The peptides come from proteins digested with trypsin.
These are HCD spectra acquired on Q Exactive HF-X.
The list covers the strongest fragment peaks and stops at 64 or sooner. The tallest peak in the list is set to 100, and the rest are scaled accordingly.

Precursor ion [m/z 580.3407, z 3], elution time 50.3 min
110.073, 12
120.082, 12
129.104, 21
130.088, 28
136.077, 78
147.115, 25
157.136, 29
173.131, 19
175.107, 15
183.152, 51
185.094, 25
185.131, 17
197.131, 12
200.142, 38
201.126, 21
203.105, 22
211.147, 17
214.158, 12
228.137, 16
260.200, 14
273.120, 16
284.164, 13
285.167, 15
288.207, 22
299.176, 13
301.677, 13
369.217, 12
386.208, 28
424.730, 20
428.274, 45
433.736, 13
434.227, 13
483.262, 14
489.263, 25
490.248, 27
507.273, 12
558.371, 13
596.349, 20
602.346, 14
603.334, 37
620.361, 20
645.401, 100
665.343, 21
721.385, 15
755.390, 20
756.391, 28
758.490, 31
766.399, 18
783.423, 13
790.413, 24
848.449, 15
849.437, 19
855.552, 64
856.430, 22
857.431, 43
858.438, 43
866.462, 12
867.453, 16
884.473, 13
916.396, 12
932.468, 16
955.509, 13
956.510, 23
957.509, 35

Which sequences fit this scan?
QLQHLYTPISANLIK
Match probability: 0.99

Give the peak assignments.
y(6) = 645.401, Y immonium = 136.077, int. PI-CO = 183.152, y(8)++ = 428.274, int. NL-CO = 200.142, b(5)-NH3 = 603.334, y(7) = 758.490, int. ISAN = 386.208, y(1)-NH3 = 130.088, b(4)-NH3 = 490.248, b(4)-H2O = 489.263, y(1) = 147.115, int. IS = 201.126, y(1)-H2O = 129.104, b(5) = 620.361, int. PISANL = 596.349, int. IS-CO = 173.131, b(6)-NH3 = 766.399, int. PI = 211.147, int. NL = 228.137, b(7)-NH3 = 867.453, int. SAN = 273.120, y(2) = 260.200, int. PISAN = 483.262, b(5)-H2O = 602.346, b(7)-NH3++ = 434.227, b(7) = 884.473, int. ANL = 299.176, b(7)-H2O++ = 433.736, b(5)-H2O++ = 301.677, y(5) = 558.371, b(6) = 783.423, b(7)-H2O = 866.462, b(4) = 507.273, a(2) = 214.158, int. PISA = 369.217, H immonium = 110.073